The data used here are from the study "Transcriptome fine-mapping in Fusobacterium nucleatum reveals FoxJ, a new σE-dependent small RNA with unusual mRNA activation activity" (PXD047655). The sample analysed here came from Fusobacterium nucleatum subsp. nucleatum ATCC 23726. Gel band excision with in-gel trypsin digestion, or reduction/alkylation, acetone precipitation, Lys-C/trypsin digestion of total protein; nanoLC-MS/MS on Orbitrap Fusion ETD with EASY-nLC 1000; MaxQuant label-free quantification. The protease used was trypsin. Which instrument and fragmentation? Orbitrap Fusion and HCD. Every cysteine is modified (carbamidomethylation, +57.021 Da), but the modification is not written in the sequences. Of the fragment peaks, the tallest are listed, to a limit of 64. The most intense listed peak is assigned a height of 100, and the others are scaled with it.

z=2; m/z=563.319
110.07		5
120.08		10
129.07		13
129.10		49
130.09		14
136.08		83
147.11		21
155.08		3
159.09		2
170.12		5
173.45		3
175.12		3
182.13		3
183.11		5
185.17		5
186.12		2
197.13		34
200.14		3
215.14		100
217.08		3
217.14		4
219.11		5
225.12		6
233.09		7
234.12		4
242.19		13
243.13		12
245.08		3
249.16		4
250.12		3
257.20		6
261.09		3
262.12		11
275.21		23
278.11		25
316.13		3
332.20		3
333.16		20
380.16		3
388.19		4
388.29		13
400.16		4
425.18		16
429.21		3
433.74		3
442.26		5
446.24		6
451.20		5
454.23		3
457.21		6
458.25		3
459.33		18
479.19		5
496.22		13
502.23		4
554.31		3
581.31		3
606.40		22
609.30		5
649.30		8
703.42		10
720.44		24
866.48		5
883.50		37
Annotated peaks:
| m/z | ion |
|---|---|
| 147.11 | y1 +K |
| 275.21 | y2 +K |
| 388.29 | y3 +L |
| 459.33 | y4 +A |
| 606.40 | y5 +F |
| 720.44 | y6 +N |
| 883.50 | y7 +Y |
| 442.26 | y7++ |
| 243.13 | b2 +EI |
| 129.10 | y1-H2O |
| 130.09 | y1-NH3 |
| 257.20 | y2-H2O |
| 703.42 | y6-NH3 |
| 866.48 | y7-NH3 |
| 433.74 | y7-NH3++ |
| 225.12 | b2-H2O |
| 388.19 | b3-H2O |
| 502.23 | b4-H2O |
| 649.30 | b5-H2O |
| 215.14 | a2 |
| 554.31 | precursor-H2O++ |
| 219.11 | internal-FA |
| 234.12 | internal-NF-CO |
| 242.19 | internal-LK |
| 250.12 | internal-YN-CO |
| 262.12 | internal-NF |
| 278.11 | internal-YN |
| 332.20 | internal-FAL |
| 333.16 | internal-NFA |
| 425.18 | internal-YNF |
| 446.24 | internal-NFAL |
| 496.22 | internal-YNFA |
| 120.08 | imm(F) |
| 136.08 | imm(Y) |
Candidate: EIYNFALKK (0.99)
Mods: none; Monoisotopic mass: 1124.6230 Da; Bonds covered: 7 of 8; From protein: Adenosylmethionine-8-amino-7-oxononanoate aminotransferase (bioA, D5RA44); Residues: 397-405; Order taken from the database: E1-I2